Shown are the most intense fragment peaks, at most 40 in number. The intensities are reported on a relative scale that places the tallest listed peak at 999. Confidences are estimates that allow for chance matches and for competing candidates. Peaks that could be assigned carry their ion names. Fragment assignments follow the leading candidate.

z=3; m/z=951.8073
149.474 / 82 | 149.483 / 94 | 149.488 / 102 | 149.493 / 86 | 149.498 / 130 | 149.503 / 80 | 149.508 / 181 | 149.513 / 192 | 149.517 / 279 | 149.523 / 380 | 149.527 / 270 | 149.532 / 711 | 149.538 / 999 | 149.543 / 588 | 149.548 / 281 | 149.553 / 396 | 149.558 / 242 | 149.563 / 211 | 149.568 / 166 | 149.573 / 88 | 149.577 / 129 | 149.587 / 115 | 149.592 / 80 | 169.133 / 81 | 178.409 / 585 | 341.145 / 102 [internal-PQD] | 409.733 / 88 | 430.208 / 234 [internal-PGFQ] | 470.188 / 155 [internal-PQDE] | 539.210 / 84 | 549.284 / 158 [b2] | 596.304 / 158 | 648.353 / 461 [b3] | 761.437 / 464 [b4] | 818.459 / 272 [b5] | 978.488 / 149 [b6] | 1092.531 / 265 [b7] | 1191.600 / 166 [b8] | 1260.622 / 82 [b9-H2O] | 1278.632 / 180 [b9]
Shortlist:
#1 (tmtpro)-EDVLGC(cam)NVSPVPGFQPQDESLVY 0.90
PTMs: a TMTpro tag on the N-terminus and carbamidomethylation on C6
Chemical formula: C120[13C]7H194N28[15N]2O42S
Calculated mass: 2852.3863 Da
Bonds covered: 8 of 22
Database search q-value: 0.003
Observed mass: 2852.400 Da
Order taken from the database: E1-D2, P10-Y23

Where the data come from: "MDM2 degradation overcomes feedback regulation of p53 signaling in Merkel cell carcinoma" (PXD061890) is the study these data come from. The sample material stems from Homo sapiens. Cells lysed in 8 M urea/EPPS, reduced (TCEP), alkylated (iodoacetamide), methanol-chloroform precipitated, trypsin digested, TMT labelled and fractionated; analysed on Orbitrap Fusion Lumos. Digestion: trypsin. Run on Orbitrap Fusion Lumos, fragmented with HCD.